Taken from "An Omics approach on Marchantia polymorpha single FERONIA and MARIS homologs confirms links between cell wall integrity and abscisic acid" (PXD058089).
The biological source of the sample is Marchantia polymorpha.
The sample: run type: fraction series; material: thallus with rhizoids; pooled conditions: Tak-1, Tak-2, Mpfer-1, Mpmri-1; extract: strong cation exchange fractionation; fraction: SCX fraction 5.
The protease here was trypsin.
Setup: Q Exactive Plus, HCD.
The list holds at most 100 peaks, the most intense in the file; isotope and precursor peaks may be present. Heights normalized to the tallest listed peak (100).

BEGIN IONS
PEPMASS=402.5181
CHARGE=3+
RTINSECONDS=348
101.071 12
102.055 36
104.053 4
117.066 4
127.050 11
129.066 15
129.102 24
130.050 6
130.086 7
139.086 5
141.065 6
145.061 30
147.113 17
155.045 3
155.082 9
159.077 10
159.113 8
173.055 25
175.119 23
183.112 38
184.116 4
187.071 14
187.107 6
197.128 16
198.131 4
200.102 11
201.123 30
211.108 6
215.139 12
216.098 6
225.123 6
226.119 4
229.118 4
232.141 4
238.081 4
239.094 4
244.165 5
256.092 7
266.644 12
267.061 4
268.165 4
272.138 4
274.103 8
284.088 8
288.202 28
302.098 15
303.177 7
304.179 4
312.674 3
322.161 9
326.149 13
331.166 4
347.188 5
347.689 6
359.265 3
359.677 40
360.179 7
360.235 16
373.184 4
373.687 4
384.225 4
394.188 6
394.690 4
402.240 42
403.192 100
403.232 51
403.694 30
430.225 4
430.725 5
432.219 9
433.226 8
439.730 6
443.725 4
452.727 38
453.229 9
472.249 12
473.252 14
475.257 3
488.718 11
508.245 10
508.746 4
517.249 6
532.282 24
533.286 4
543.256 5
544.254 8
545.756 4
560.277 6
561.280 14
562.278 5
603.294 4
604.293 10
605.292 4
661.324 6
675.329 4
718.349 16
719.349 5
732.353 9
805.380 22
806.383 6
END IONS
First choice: DGEVSGEGDKGR
Reliability: 99%
Competing matches: none
PTMs: none
Elemental formula: C46H76N16O22
Share of listed intensity explained: 35%
Bond coverage: 11 of 11
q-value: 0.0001
Protein: RNA helicase (AXG93_1130s1780, A0A176VG96)
Observed mass: 1204.532 Da
Order not shown by the fragments: none
Peak labels: 175.119: y1, 232.141: y2, 360.235: y3, 475.257: y4, 532.282: y5, 266.644: y5++, 661.324: y6, 331.166: y6++, 718.349: y7, 359.677: y7++, 805.380: y8, 452.727: y9++, 517.249: y10++, 545.756: y11++, 173.055: b2, 302.098: b3, 322.161: y6-H2O++, 394.188: y8-H2O++, 443.725: y9-H2O++, 508.245: y10-H2O++, 155.045: b2-H2O, 284.088: b3-H2O, 145.061: a2, 274.103: a3, 102.055: immonium E, 360.179: y7++ 13C, 394.690: y8-H2O++ 13C, 453.229: y9++ 13C, 508.746: y10-H2O++ 13C, 533.286: y5 13C, 719.349: y7 13C, 806.383: y8 13C